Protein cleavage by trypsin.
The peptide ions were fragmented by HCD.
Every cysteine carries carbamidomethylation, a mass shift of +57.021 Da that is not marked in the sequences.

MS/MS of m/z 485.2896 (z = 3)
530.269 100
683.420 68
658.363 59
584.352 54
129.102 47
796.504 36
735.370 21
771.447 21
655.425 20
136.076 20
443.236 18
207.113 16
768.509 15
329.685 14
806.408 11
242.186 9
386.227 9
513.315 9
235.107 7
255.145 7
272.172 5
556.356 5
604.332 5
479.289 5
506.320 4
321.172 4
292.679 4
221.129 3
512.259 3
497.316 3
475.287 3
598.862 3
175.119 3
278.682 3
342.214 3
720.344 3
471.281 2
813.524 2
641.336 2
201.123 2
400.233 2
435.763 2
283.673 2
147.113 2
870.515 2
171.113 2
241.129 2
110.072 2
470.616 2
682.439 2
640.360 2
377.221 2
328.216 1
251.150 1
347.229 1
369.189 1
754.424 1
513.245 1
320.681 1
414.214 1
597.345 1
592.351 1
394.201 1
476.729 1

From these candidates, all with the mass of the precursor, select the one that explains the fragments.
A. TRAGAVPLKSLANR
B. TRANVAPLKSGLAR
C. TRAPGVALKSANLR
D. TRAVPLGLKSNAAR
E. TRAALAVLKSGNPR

Choose E, TRAALAVLKSGNPR.

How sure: near certain
Explained peaks: 171.113 is internal-AV; 175.119 is y1; 241.129 is b2-NH3; 242.186 is internal-LK; 255.145 is y2-NH3; 272.172 is y2; 283.673 is b6-H2O^2; 292.679 is b6^2; 320.681 is y6-H2O^2; 321.172 is y6-NH3^2; 329.685 is y6^2; 342.214 is b7^2; 369.189 is y3-NH3; 377.221 is y7-H2O^2; 386.227 is y7^2; 400.233 is b4; 435.763 is y8^2; 443.236 is y4; 471.281 is y9^2; 479.289 is precursor-H2O^3; 497.316 is b10-H2O^2; 506.320 is b10^2; 512.259 is y5-H2O; 513.245 is y5-NH3; 513.315 is b5; 530.269 is y5; 556.356 is a6; 584.352 is b6; 598.862 is y12^2; 641.336 is y6-NH3; 655.425 is a7; 658.363 is y6; 683.420 is b7; 754.424 is y7-NH3; 768.509 is a8; 771.447 is y7; 796.504 is b8; 870.515 is y8